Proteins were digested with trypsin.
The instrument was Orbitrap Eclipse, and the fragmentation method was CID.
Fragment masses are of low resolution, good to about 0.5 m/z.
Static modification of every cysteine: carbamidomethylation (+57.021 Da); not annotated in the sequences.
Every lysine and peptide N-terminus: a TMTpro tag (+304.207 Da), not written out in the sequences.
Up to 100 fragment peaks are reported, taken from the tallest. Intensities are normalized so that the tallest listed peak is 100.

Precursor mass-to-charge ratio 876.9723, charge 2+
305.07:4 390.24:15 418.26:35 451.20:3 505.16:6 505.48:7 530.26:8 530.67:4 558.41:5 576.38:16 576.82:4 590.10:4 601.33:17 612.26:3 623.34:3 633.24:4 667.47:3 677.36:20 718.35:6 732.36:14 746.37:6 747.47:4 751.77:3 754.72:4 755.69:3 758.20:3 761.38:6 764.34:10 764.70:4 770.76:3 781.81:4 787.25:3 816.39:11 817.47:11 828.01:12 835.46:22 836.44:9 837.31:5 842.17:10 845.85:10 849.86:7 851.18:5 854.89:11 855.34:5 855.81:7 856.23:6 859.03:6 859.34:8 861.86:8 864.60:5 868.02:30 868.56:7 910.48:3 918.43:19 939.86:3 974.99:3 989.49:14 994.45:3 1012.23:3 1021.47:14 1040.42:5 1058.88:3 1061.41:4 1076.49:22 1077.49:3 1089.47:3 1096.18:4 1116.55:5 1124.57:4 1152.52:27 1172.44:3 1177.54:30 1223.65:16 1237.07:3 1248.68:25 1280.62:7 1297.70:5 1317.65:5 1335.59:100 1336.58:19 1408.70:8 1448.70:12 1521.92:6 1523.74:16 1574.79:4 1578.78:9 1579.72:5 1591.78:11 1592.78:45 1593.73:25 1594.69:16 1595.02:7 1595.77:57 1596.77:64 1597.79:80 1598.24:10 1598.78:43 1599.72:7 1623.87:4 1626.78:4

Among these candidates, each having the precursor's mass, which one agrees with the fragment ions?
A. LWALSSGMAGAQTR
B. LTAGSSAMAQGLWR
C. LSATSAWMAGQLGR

Candidate C, LSATSAWMAGQLGR. Looking at matched b and y ions, we get 3 for A, 5 for B and 22 for C.

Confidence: almost certain
Peaks accounted for: 390.24 -> a_1 | 418.26 -> b_1 | 505.16 -> b_2 | 530.26 -> y_5 | 558.41 -> b_3-H2O | 576.38 -> b_3 | 601.33 -> y_6 | 677.36 -> b_4 | 732.36 -> y_7 | 746.37 -> b_5-H2O | 747.47 -> b_5-H2O 13C | 764.34 -> b_5 | 817.47 -> b_6-H2O | 835.46 -> b_6 | 836.44 -> b_6 13C | 868.02 -> p-H2O++ | 918.43 -> y_8 | 989.49 -> y_9 | 1021.47 -> b_7 | 1076.49 -> y_10 | 1077.49 -> y_10 13C | 1124.57 -> a_8 | 1152.52 -> b_8 | 1177.54 -> y_11 | 1223.65 -> b_9 | 1248.68 -> y_12 | 1280.62 -> b_10 | 1317.65 -> y_13-H2O | 1335.59 -> y_13 | 1336.58 -> y_13 13C | 1408.70 -> b_11 | 1521.92 -> b_12 | 1578.78 -> b_13 | 1579.72 -> b_13 13C